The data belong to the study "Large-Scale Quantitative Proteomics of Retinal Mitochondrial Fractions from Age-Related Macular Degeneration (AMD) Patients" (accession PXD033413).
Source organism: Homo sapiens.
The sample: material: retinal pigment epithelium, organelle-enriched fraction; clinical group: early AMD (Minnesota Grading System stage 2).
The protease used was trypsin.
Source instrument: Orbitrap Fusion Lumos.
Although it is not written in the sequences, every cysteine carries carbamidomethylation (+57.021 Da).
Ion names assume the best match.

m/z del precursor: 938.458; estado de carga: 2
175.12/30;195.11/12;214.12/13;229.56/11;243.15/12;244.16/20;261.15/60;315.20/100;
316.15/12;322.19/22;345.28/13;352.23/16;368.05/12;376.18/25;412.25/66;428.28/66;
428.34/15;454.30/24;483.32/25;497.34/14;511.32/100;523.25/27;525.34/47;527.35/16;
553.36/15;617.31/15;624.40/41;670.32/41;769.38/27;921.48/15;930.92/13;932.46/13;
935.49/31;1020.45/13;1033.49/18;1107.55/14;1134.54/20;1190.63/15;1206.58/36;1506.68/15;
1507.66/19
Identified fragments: 261.15 y2 +NK; 376.18 y3 +D; 523.25 y4 +F; 670.32 y5 +F; 769.38 y6 +V; 932.46 y7 +Y; 1033.49 y8 +T; 1134.54 y9 +T; 1506.68 y12 +DEQ; 1206.58 b10; 243.15 y2-H2O; 352.23 b3-H2O
Best candidate: KIQDEQTTYVFFDNK
How sure: 99%
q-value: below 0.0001
Protein's organism: Homo sapiens
Precursor neutral mass: 1874.901 Da
Residues the ladder does not order: K1-Q3, D4-Q6, N14-K15